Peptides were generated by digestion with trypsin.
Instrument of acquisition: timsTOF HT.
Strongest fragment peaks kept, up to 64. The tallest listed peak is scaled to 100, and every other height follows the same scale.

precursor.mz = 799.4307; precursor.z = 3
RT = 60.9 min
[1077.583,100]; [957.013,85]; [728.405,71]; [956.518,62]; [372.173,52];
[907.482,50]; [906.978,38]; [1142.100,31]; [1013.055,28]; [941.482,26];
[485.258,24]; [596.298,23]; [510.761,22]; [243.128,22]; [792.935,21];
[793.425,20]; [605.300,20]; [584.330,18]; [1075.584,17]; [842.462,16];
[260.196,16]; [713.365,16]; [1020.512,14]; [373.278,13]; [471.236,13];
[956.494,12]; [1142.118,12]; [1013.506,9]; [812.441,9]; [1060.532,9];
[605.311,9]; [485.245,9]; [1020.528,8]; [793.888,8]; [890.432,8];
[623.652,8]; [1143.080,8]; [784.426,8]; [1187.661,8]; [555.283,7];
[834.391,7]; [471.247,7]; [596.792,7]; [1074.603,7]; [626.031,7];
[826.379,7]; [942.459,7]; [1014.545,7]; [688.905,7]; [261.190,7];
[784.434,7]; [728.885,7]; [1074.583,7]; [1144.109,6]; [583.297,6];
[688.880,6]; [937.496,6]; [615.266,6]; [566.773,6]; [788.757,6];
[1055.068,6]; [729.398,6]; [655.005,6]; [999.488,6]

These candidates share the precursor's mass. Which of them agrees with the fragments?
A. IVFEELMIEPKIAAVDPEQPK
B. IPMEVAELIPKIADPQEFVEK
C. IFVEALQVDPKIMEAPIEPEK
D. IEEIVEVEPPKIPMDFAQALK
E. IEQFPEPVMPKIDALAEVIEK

D, that is, IEEIVEVEPPKIPMDFAQALK. Tally of matched b and y ions: 3 for A, 2 for B, 1 for C, 18 for D and 2 for E.

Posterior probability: 99%
Ion assignments: 260.196: y2 | 372.173: b3 | 471.247: int(EEIV) | 485.258: b4 | 510.761: y9++ | 584.330: b5 | 688.880: b12++ | 713.365: b6 | 728.405: y13++ | 784.426: y14-NH3++ | 792.935: y14++ | 793.425: prec-H2O+++ | 812.441: b7 | 842.462: y15++ | 906.978: y16++ | 907.482: y16++ isotope | 941.482: b8 | 956.518: y17++ | 957.013: y17++ isotope | 1013.055: y18++ | 1020.512: y9 | 1020.528: b9-H2O | 1060.532: b19-NH3++ | 1077.583: y19++ | 1142.100: y20++